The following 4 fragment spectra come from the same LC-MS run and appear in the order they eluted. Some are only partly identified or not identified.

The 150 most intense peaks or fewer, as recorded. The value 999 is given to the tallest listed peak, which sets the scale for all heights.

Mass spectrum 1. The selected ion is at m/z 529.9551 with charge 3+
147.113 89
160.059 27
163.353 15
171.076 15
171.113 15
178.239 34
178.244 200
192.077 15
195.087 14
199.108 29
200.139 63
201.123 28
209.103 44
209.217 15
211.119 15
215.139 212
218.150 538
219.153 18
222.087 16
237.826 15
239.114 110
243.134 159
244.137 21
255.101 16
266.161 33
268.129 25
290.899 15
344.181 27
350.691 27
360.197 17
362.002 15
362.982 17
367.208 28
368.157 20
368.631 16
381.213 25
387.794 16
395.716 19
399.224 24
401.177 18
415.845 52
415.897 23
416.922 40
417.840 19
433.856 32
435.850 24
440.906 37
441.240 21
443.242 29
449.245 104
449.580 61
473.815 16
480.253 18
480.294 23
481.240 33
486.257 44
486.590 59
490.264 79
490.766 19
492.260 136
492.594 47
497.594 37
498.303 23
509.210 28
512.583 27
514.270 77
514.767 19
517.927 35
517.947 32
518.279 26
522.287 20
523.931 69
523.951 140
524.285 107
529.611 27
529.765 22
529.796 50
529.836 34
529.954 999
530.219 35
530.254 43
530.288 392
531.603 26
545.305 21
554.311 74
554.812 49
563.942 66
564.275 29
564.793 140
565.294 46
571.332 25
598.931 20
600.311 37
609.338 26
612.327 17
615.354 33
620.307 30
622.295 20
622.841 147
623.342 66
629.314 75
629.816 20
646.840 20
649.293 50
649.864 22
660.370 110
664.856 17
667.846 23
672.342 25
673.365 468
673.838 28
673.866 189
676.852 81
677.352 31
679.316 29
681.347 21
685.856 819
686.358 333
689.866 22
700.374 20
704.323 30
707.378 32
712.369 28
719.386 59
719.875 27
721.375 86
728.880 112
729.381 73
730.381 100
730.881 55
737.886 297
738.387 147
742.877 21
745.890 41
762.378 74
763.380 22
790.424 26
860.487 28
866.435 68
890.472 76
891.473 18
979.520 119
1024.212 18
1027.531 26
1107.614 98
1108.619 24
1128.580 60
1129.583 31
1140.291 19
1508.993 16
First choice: IETHKLTFREN(deam)AK (confident, 99%)
Theoretical neutral mass: 1586.8417 Da
Fragment assignments: 147.113 = y1, 200.139 = y2-18, 201.123 = y2-17, 211.119 = int TH-28, 215.139 = a2, 218.150 = y2, 219.153 = y2+i, 239.114 = int TH, 243.134 = b2, 244.137 = b2+i, 266.161 = int HK, 344.181 = b3, 367.208 = int THK, 368.157 = int ETH, 401.177 = int REN(deam), 449.245 = y11^3, 449.580 = y11^3+i, 480.294 = int THKL, 481.240 = b4, 490.264 = y8^2, 490.766 = y8^2+i, 492.260 = y12^3, 492.594 = y12^3+i, 523.951 = precursor-18^3, 524.285 = precursor-18^3+i, 529.954 = precursor^3, 530.288 = precursor^3+i, 545.305 = y9-18^2, 554.311 = y9^2, 554.812 = y9^2+i, 600.311 = y5-18, 609.338 = b5, 622.841 = y10^2, 623.342 = y10^2+i, 664.856 = y11-17^2, 673.365 = y11^2, 673.866 = y11^2+i, 676.852 = b11-18^2, 677.352 = b11-18^2+i, 685.856 = b11^2, 686.358 = b11^2+i, 712.369 = b12-18^2, 721.375 = b12^2, 728.880 = y12-18^2, 729.381 = y12-18^2+i, 737.886 = y12^2, 738.387 = y12^2+i, 866.435 = y7, 979.520 = y8, 1107.614 = y9, 1108.619 = y9+i

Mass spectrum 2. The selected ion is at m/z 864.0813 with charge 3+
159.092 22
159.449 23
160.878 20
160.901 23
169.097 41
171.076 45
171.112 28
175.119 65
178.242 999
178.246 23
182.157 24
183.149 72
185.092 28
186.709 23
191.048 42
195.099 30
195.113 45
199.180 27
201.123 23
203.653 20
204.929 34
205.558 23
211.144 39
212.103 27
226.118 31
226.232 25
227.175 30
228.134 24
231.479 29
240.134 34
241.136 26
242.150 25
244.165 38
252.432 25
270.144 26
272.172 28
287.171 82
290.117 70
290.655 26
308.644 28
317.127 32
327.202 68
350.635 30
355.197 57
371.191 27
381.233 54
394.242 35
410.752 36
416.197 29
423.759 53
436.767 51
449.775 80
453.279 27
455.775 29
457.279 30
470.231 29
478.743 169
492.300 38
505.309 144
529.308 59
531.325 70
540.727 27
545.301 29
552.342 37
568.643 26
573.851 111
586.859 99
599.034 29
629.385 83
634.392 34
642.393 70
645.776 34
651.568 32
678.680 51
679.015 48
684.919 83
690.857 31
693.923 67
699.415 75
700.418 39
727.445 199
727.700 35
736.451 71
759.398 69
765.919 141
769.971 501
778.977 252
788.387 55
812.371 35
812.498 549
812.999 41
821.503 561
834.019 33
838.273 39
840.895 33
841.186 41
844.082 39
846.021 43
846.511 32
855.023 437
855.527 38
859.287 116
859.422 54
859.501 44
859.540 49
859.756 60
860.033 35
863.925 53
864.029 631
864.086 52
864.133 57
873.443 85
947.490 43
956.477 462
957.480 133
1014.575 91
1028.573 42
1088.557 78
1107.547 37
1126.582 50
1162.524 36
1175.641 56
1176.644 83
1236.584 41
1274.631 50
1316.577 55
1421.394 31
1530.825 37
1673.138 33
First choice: GMQVINPM(ox)GWDAFGLPAENAAVER via the M+1 peak (tentative, 50%); alternatively GMQVINP(ox)MGWDAFGLPAENAAVER via the M+1 peak (doubtful, 25%); alternatively GMQVINPMGW(ox)DAFGLPAENAAVER via the M+1 peak (doubtful, 10%)
Fragment assignments (best match): 159.092 = imm. W, 175.119 = y1, 317.127 = b3, 416.197 = b4, 470.231 = y9-17^2, 478.743 = y9^2, 545.301 = y5, 788.387 = y7, 859.422 = y8, 956.477 = y9, 957.480 = y9+i, 1126.582 = y11, 1316.577 = b12

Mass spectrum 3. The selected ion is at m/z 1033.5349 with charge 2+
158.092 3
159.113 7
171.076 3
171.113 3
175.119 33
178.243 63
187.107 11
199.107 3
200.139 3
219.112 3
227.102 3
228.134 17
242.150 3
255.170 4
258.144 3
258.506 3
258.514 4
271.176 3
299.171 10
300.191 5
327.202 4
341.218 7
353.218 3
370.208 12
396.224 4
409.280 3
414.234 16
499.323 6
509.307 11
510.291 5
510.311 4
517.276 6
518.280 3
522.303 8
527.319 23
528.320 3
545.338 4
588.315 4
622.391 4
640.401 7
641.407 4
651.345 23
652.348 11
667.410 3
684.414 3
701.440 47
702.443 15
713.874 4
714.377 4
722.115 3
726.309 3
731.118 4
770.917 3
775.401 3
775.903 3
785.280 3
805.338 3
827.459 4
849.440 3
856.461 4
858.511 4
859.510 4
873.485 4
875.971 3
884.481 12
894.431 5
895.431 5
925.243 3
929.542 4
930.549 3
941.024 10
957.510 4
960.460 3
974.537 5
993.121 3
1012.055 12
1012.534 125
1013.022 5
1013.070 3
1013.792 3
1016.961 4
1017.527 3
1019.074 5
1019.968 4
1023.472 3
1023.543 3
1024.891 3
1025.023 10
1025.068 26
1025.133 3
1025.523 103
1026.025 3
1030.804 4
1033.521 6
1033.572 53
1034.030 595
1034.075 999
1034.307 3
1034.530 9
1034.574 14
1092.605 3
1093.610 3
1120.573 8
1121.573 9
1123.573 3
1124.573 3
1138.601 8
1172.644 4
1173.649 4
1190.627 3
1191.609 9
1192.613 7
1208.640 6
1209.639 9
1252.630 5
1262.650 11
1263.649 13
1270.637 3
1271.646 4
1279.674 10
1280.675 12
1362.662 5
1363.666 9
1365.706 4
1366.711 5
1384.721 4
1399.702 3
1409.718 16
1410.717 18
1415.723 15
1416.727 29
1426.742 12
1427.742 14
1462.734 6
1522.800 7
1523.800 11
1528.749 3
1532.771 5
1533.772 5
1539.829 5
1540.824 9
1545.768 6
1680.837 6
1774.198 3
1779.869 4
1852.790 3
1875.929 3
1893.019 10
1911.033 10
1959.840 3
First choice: (carb)-LAAAFAVSRLEQDEYALR (fairly confident, 85%)
Theoretical neutral mass: 2065.0593 Da
Fragment assignments: 158.092 = y1-17, 175.119 = y1, 200.139 = a2, 228.134 = b2, 271.176 = a3, 299.171 = b3, 370.208 = b4, 517.276 = b5, 518.280 = b5+i, 522.303 = y4, 588.315 = b6, 651.345 = y5, 652.348 = y5+i, 775.401 = y13^2, 775.903 = y13^2+i, 894.431 = y7, 895.431 = y7+i, 1023.472 = y8, 1025.023 = precursor-17^2, 1172.644 = b11, 1173.649 = b11+i, 1362.662 = y11-17, 1415.723 = b13, 1532.771 = y13-17, 1533.772 = y13-17+i

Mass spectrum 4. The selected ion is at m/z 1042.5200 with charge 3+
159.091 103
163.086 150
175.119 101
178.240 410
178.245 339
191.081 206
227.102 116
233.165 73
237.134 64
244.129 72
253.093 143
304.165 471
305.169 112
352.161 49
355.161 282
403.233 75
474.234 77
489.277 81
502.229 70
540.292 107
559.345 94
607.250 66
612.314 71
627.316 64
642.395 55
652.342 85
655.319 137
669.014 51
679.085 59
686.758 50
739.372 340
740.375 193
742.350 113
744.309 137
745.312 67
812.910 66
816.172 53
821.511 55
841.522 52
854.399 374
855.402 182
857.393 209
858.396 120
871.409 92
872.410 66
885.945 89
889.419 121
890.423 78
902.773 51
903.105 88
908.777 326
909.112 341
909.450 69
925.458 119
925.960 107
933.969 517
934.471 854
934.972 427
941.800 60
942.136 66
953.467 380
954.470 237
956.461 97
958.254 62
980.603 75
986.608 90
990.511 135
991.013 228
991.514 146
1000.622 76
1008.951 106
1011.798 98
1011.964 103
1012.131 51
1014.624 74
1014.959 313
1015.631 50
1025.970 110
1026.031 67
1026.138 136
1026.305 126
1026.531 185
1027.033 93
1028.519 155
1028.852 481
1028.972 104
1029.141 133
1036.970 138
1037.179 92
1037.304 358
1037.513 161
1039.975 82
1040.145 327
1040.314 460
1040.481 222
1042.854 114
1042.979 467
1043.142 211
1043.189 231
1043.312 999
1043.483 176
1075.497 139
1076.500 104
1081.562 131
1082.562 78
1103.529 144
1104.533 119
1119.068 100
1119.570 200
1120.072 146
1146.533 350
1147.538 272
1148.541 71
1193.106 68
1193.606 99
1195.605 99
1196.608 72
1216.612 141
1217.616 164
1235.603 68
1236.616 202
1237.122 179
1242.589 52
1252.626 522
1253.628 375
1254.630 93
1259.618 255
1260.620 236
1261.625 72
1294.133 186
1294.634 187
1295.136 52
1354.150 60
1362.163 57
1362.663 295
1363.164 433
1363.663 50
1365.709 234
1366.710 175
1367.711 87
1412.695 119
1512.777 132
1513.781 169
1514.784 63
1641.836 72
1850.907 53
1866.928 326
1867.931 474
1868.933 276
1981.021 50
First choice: (carb)-FLVHDSFWALPEQFLGNKVDSYGGSLR (fairly confident, 90%)
Theoretical neutral mass: 3124.5407 Da
Fragment assignments: 159.091 = imm. W, 163.086 = a1, 175.119 = y1, 191.081 = b1, 304.165 = b2, 305.169 = b2+i, 352.161 = int VHD, 355.161 = int PEQ, 403.233 = b3, 489.277 = y5, 502.229 = int PEQF, 540.292 = b4, 652.342 = y6, 655.319 = b5, 739.372 = y7, 740.375 = y7+i, 742.350 = b6, 854.399 = y8, 855.402 = y8+i, 871.409 = b7-18, 872.410 = b7-18+i, 889.419 = b7, 890.423 = b7+i, 925.458 = y17-17^2, 925.960 = y17-17^2+i, 933.969 = y17^2, 934.471 = y17^2+i, 934.972 = y17^2+2i, 953.467 = y9, 954.470 = y9+i, 990.511 = y18^2, 991.013 = y18^2+i, 991.514 = y18^2+2i, 1026.031 = y19^2, 1075.497 = b8, 1076.500 = b8+i, 1081.562 = y10, 1082.562 = y10+i, 1119.068 = y20^2, 1119.570 = y20^2+i, 1120.072 = y20^2+2i, 1146.533 = b9, 1147.538 = b9+i, 1148.541 = b9+2i, 1195.605 = y11, 1196.608 = y11+i, 1235.603 = y12-17, 1252.626 = y12, 1253.628 = y12+i, 1254.630 = y12+2i, 1259.618 = b10, 1260.620 = b10+i, 1261.625 = b10+2i, 1362.163 = y24^2, 1365.709 = y13, 1366.710 = y13+i, 1367.711 = y13+2i, 1512.777 = y14, 1513.781 = y14+i, 1514.784 = y14+2i, 1866.928 = y17, 1867.931 = y17+i, 1868.933 = y17+2i

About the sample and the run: The analysed material came from Homo sapiens. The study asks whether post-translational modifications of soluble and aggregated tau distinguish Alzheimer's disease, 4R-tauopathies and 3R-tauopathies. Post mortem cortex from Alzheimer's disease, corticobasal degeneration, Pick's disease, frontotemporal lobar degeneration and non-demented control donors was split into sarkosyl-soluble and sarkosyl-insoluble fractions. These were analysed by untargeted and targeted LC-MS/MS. Sample details: material: post mortem brain cortex. Proteins were cut into peptides with trypsin. Setup: Orbitrap Fusion Lumos, HCD.